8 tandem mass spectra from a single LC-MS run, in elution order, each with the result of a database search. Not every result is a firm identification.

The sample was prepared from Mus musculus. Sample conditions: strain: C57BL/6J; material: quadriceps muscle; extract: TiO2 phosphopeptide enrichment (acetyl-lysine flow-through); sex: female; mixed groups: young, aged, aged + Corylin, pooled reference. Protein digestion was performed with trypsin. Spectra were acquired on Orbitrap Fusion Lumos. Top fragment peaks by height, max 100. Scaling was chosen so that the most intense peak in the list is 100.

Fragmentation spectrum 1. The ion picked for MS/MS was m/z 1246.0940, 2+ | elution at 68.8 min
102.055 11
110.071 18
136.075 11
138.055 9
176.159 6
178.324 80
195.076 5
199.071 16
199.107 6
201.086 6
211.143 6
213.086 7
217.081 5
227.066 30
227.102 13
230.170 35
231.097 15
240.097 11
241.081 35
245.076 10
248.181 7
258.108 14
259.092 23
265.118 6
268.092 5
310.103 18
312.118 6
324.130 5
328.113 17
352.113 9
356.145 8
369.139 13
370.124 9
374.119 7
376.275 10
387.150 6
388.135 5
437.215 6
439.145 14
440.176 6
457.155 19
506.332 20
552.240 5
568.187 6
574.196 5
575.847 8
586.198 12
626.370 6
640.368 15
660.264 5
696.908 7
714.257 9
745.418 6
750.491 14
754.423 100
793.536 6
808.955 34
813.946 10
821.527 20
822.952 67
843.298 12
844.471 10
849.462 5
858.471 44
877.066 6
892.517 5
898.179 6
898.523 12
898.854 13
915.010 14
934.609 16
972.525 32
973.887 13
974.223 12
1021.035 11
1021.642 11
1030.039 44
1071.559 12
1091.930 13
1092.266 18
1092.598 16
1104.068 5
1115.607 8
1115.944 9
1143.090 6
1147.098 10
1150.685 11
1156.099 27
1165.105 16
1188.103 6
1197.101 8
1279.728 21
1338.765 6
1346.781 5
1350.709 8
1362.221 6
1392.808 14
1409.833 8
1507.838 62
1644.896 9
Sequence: [TMT6plex]-YK[TMT6plex]AISEELDHALNDM[Oxidation]T[Phospho]S (leaning); alternatively [TMT6plex]-YK[TMT6plex]AISEELDHALNDM[Oxidation]TS[Phospho] (doubtful)
The peaks do not settle the modification site.
Ion assignments (best match): [(754.423, "b9²⁺"), (822.952, "b10²⁺"), (1507.838, "b9"), (858.471, "b11²⁺"), (230.170, "tag ion"), (1279.728, "b7"), (821.527, "b3"), (110.071, "immonium H"), (934.609, "b4"), (1392.808, "b8"), (750.491, "b2"), (915.010, "b12²⁺"), (102.055, "immonium E"), (1021.642, "b5"), (1150.685, "b6"), (1021.035, "b14-NH3²⁺"), (136.075, "immonium Y"), (813.946, "b10-H2O²⁺"), (1644.896, "b10"), (1197.101, "precursor-H3PO4²⁺"), (696.908, "b8²⁺"), (437.215, "internal LDHA"), (793.536, "a3"), (745.418, "b9-H2O²⁺"), (849.462, "b11-H2O²⁺"), (324.130, "internal DHA")]

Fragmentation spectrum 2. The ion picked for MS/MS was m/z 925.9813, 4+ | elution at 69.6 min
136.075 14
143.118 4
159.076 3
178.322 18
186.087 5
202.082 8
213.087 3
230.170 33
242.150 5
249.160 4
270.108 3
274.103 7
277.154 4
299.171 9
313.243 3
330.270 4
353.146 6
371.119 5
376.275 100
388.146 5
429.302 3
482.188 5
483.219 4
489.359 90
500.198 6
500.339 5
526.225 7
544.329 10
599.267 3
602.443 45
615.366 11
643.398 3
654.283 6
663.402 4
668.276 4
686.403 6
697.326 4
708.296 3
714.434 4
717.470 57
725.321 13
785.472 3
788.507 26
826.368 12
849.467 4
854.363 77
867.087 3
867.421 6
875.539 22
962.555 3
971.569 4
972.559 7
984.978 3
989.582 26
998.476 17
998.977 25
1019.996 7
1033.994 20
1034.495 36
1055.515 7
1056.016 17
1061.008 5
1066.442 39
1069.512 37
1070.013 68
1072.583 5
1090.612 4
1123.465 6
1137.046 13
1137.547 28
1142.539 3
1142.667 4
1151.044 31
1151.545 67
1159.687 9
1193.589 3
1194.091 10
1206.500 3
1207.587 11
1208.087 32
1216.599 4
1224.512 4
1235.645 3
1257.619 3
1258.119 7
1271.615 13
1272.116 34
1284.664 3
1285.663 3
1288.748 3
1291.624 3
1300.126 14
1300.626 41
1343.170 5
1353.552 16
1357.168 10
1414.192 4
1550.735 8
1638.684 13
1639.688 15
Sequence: [TMT6plex]-EEQAEPDGTEVADK[TMT6plex]AAYLQGLNSADLLK[TMT6plex], carrying a potassium ion in place of a proton (+37.956 Da) at an undetermined site (fairly confident)
Ion assignments: [(376.275, "y1"), (489.359, "y2"), (854.363, "b5"), (1070.013, "b16²⁺+i"), (1151.545, "b17²⁺+i"), (717.470, "y4"), (602.443, "y3"), (1300.626, "b20²⁺+i"), (1066.442, "b7"), (1069.512, "b16²⁺"), (1034.495, "b15²⁺+i"), (1272.116, "b19²⁺+i"), (230.170, "tag ion"), (1151.044, "b17²⁺"), (788.507, "y5"), (989.582, "y7"), (998.977, "b14²⁺+i"), (875.539, "y6"), (1033.994, "b15²⁺"), (998.476, "b14²⁺"), (1353.552, "b10"), (1639.688, "b13+i"), (1300.126, "b20²⁺"), (136.075, "immonium Y"), (1638.684, "b13"), (725.321, "b4"), (1271.615, "b19²⁺"), (615.366, "internal ADK[TMT6plex]A"), (1207.587, "b18²⁺"), (544.329, "internal ADK[TMT6plex]"), (1159.687, "y9"), (299.171, "internal LQG"), (202.082, "internal NS"), (274.103, "internal DGT"), (972.559, "y7-NH3"), (500.198, "internal PDGTE"), (1123.465, "b8"), (654.283, "b3"), (388.146, "internal NSAD"), (242.150, "internal LQ"), (500.339, "internal K[TMT6plex]AA"), (186.087, "internal QG"), (1061.008, "b16-NH3²⁺"), (1224.512, "b9"), (277.154, "internal YL"), (971.569, "y7-H2O"), (1142.667, "y9-NH3"), (249.160, "internal YL-CO"), (663.402, "internal K[TMT6plex]AAY"), (213.087, "internal PD"), (270.108, "internal PDG"), (708.296, "b4-NH3"), (599.267, "internal PDGTEV"), (1291.624, "b20-NH3²⁺"), (1206.500, "b9-H2O"), (643.398, "internal VADK[TMT6plex]"), (429.302, "internal K[TMT6plex]A"), (159.076, "internal GT"), (1142.539, "b17-NH3²⁺")]

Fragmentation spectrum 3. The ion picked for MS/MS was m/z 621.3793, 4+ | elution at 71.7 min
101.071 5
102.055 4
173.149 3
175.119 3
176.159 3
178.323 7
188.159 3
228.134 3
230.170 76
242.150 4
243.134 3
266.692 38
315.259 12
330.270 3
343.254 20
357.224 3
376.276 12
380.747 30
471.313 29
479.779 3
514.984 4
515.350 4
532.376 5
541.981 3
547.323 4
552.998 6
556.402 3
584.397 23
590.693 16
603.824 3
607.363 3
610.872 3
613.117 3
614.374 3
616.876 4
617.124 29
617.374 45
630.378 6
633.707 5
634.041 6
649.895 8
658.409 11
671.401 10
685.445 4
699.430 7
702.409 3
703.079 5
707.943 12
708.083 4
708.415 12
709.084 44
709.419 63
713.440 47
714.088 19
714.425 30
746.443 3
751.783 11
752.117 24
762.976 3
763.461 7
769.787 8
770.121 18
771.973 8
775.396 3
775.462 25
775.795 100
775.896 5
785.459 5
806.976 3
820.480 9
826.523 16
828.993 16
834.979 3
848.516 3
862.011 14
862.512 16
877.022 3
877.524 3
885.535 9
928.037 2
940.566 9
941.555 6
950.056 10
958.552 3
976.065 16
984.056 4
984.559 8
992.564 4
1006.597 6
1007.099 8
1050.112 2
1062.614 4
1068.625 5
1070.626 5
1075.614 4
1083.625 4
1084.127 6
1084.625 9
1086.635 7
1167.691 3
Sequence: [TMT6plex]-IQLELNQVK[TMT6plex]S[Dehydrated]EIDRK[TMT6plex] (leaning); alternatively [TMT6plex]-IQLELNQVK[TMT6plex]SE[Dehydrated]IDRK[TMT6plex] (doubtful)
The peaks do not settle the modification site.
Ion assignments (best match): [(230.170, "tag ion"), (713.440, "b4"), (617.374, "precursor-NH3⁴⁺+i"), (266.692, "y2²⁺"), (714.425, "y14³⁺+i"), (380.747, "y4²⁺"), (617.124, "precursor-NH3⁴⁺"), (471.313, "b2"), (584.397, "b3"), (343.254, "b1"), (714.088, "y14³⁺"), (826.523, "b5"), (976.065, "b13²⁺"), (862.512, "b11²⁺+i"), (828.993, "y10²⁺"), (590.693, "y11³⁺"), (862.011, "b11²⁺"), (376.276, "y1"), (315.259, "a1"), (707.943, "y8²⁺"), (658.409, "y7²⁺"), (950.056, "y12²⁺"), (671.401, "y13³⁺"), (820.480, "y10-NH3²⁺"), (940.566, "b6"), (885.535, "y11²⁺"), (649.895, "y7-NH3²⁺"), (1007.099, "y13²⁺+i"), (771.973, "y9²⁺"), (699.430, "y8-NH3²⁺"), (763.461, "y9-NH3²⁺"), (552.998, "y10³⁺"), (630.378, "y3-NH3"), (634.041, "y12³⁺+i"), (1006.597, "y13²⁺"), (1068.625, "b7"), (1070.626, "y14²⁺"), (703.079, "b14³⁺"), (101.071, "immonium Q"), (532.376, "y2"), (633.707, "y12³⁺"), (514.984, "y9³⁺"), (515.350, "y2-NH3"), (685.445, "a4"), (102.055, "immonium E"), (616.876, "precursor-H2O⁴⁺"), (242.150, "internal QL"), (877.524, "y11-NH3²⁺+i"), (479.779, "y6²⁺"), (762.976, "b9²⁺"), (556.402, "a3"), (958.552, "y6"), (877.022, "y11-NH3²⁺"), (243.134, "internal LE"), (228.134, "internal LN"), (1167.691, "b8")]

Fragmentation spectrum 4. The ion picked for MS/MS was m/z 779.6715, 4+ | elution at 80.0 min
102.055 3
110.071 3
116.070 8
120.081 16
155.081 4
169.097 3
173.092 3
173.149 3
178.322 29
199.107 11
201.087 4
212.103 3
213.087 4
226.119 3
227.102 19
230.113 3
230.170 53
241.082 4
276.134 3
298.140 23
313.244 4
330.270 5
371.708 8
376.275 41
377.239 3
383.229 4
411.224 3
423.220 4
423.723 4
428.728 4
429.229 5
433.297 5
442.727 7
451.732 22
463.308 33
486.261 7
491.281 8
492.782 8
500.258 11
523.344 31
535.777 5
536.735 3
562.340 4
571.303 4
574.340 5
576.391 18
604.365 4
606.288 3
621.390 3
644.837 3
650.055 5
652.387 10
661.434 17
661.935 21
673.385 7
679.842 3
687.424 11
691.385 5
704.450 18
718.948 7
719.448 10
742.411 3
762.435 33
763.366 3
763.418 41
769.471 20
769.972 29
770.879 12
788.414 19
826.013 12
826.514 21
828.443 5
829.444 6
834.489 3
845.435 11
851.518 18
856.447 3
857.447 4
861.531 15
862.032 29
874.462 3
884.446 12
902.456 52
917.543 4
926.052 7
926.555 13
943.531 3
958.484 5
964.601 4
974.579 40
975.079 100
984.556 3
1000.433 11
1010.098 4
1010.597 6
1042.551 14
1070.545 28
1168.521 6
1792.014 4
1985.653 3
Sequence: [TMT6plex]-FNIS[Phospho]N[Deamidated]GGPAPEAITDK[TMT6plex]IFQISK[TMT6plex] (fairly confident)
Ion assignments: [(230.170, "tag ion"), (902.456, "b7-H3PO4"), (376.275, "y1"), (974.579, "y13²⁺"), (463.308, "y2"), (769.972, "y9²⁺+i"), (862.032, "y11²⁺+i"), (1070.545, "b9-H3PO4"), (298.140, "internal APE"), (826.514, "y10²⁺+i"), (661.935, "y7²⁺+i"), (769.471, "y9²⁺"), (788.414, "b5-H3PO4"), (576.391, "y3"), (851.518, "y5"), (704.450, "y4"), (661.434, "y7²⁺"), (120.081, "immonium F"), (861.531, "y11²⁺"), (926.555, "y12²⁺+i"), (826.013, "y10²⁺"), (1000.433, "b7"), (845.435, "b6-H3PO4"), (687.424, "y4-NH3"), (719.448, "y8²⁺+i"), (491.281, "b2"), (718.948, "y8²⁺"), (673.385, "b4-H3PO4"), (926.052, "y12²⁺"), (1010.597, "y14²⁺+i"), (1168.521, "b9"), (574.340, "internal TDK[TMT6plex]"), (650.055, "y13³⁺"), (917.543, "y12-NH3²⁺"), (1010.098, "y14²⁺"), (604.365, "b3"), (964.601, "y6"), (102.055, "immonium E"), (226.119, "internal GPA"), (411.224, "internal PEAI"), (212.103, "internal GGP"), (377.239, "b1"), (834.489, "y5-NH3")]

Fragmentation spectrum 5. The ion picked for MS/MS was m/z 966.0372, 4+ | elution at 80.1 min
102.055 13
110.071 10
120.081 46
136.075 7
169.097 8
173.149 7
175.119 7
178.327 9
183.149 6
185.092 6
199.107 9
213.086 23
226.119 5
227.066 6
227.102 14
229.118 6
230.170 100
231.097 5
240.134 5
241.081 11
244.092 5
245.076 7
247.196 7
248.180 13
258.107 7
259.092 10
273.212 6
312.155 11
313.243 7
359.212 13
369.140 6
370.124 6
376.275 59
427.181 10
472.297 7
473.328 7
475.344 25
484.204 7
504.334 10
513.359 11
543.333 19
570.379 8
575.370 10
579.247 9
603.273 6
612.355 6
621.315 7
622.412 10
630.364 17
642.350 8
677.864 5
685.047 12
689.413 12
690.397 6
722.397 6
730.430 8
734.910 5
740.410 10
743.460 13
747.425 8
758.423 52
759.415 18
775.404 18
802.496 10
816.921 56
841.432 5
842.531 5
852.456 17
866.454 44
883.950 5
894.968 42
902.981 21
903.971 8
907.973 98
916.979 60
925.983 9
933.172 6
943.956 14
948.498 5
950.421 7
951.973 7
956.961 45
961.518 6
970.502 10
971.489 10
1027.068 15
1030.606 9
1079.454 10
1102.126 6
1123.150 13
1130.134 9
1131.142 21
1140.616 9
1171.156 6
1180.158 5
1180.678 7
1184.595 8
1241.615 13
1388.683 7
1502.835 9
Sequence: not identified

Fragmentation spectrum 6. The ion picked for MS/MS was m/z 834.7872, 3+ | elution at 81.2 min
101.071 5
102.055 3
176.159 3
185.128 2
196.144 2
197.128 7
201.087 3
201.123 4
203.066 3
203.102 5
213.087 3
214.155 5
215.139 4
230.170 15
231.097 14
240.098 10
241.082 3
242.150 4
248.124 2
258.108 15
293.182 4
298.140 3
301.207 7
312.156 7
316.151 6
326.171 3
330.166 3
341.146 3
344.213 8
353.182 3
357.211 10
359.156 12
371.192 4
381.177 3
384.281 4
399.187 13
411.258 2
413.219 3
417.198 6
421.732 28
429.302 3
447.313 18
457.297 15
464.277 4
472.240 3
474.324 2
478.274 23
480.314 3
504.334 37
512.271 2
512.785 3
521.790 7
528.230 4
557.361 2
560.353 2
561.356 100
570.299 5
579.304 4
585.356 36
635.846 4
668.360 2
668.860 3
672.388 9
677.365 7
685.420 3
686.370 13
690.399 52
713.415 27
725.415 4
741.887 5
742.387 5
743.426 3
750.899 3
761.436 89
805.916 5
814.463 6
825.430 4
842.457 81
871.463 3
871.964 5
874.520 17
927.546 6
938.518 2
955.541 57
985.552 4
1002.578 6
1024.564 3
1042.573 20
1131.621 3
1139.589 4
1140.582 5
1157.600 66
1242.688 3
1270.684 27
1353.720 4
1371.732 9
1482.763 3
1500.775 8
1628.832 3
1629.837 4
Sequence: [TMT6plex]-LLQ[Deamidated]EGSPSDITTLSVEPEK[TMT6plex] (doubtful)
Ion assignments: [(1157.600, "b9"), (955.541, "b7"), (585.356, "y3-NH3"), (713.415, "y4-H2O"), (1270.684, "b10"), (1042.573, "b8"), (230.170, "tag ion"), (357.211, "y4-H2O²⁺"), (1371.732, "b11"), (312.156, "internal DIT-H2O"), (316.151, "internal SDI"), (927.546, "a7"), (1140.582, "b9-NH3"), (1353.720, "b11-H2O"), (293.182, "y3-NH3²⁺"), (1139.589, "b9-H2O"), (330.166, "internal DIT"), (326.171, "internal VEP"), (102.055, "immonium E"), (1024.564, "b8-H2O"), (1242.688, "a10"), (938.518, "b7-NH3")]

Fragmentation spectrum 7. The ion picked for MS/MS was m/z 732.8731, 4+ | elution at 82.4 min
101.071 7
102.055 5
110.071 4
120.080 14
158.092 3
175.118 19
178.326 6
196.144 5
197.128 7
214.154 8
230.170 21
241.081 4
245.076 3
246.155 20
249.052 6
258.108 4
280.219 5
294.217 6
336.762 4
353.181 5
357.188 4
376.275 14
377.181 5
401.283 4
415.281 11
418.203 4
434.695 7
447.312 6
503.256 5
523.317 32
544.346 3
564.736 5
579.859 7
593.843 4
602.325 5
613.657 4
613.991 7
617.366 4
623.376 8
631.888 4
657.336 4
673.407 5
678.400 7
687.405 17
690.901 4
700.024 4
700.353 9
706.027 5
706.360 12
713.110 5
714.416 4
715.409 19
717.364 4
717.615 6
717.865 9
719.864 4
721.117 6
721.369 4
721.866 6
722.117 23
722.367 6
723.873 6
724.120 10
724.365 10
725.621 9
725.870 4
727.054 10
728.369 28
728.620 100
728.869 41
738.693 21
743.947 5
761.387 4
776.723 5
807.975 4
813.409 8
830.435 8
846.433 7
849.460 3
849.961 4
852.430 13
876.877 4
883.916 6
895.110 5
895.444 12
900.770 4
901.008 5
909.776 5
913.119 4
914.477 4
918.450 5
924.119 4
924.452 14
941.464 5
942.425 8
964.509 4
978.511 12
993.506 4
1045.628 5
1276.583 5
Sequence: [TMT6plex]-K[TMT6plex]LETDISQIQGEMEDIVQEAR and a calcium ion in place of two protons (+37.947 Da), position not fixed by the fragments (fairly confident)
Ion assignments: [(728.620, "precursor-NH3⁴⁺"), (728.869, "precursor-NH3⁴⁺+i"), (523.317, "b5²⁺"), (728.369, "precursor-H2O⁴⁺"), (230.170, "tag ion"), (246.155, "y2"), (175.118, "y1"), (715.409, "y6"), (687.405, "b8²⁺"), (415.281, "b3²⁺"), (830.435, "y7"), (942.425, "y16²⁺"), (623.376, "b7²⁺"), (813.409, "y7-NH3"), (678.400, "b8-H2O²⁺"), (101.071, "immonium Q"), (579.859, "b6²⁺"), (294.217, "b1²⁺"), (503.256, "y4"), (564.736, "y9²⁺"), (602.325, "y5"), (901.008, "b12²⁺"), (1045.628, "b5"), (743.947, "b9²⁺"), (102.055, "immonium E"), (807.975, "b10²⁺"), (876.877, "y15-H2O²⁺"), (357.188, "y3-H2O"), (158.092, "y1-NH3")]

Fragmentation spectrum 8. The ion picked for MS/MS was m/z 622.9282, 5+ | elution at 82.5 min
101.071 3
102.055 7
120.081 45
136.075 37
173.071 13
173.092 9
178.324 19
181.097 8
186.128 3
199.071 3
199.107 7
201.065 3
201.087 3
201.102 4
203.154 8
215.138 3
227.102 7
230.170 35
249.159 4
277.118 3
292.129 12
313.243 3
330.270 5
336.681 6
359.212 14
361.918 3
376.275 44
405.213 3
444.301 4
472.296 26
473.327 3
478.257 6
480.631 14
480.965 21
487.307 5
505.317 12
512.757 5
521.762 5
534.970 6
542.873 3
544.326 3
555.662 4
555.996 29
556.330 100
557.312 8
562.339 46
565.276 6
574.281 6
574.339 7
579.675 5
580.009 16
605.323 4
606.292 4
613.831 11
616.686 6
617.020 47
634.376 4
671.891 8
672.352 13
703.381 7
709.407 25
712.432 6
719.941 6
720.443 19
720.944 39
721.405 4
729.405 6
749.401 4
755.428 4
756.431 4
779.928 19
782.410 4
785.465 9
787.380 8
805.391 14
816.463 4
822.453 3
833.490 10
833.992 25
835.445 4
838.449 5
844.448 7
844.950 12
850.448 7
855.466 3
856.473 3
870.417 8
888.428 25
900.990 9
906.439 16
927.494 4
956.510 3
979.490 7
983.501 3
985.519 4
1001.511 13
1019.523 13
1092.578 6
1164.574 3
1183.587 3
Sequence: [TMT6plex]-ELW[Dioxidation]DTLYQLETDK[TMT6plex]FEFGEK[TMT6plex] (fairly confident)
Ion assignments: [(556.330, "internal TDK[TMT6plex]-H2O"), (562.339, "y3"), (120.081, "immonium F"), (376.275, "y1"), (136.075, "immonium Y"), (230.170, "tag ion"), (472.296, "b2"), (709.407, "y4"), (888.428, "b5-H2O"), (779.928, "y9²⁺"), (906.439, "b5"), (805.391, "b4"), (359.212, "b1"), (1019.523, "b6"), (1001.511, "b6-H2O"), (672.352, "b3-H2O"), (844.950, "y10²⁺+i"), (505.317, "y2"), (900.990, "y11²⁺"), (787.380, "b4-H2O"), (671.891, "y7²⁺"), (703.381, "internal ETDK[TMT6plex]"), (102.055, "immonium E"), (574.339, "internal TDK[TMT6plex]"), (844.448, "y10²⁺"), (729.405, "y8²⁺"), (838.449, "y5"), (487.307, "y2-H2O"), (721.405, "internal TDK[TMT6plex]F"), (985.519, "y6"), (835.445, "y10-H2O²⁺"), (749.401, "internal DK[TMT6plex]FE"), (444.301, "a2"), (634.376, "internal K[TMT6plex]FE"), (405.213, "internal LYQ"), (1164.574, "b7-H2O"), (101.071, "immonium Q"), (544.326, "y3-H2O"), (956.510, "y12-NH3²⁺")]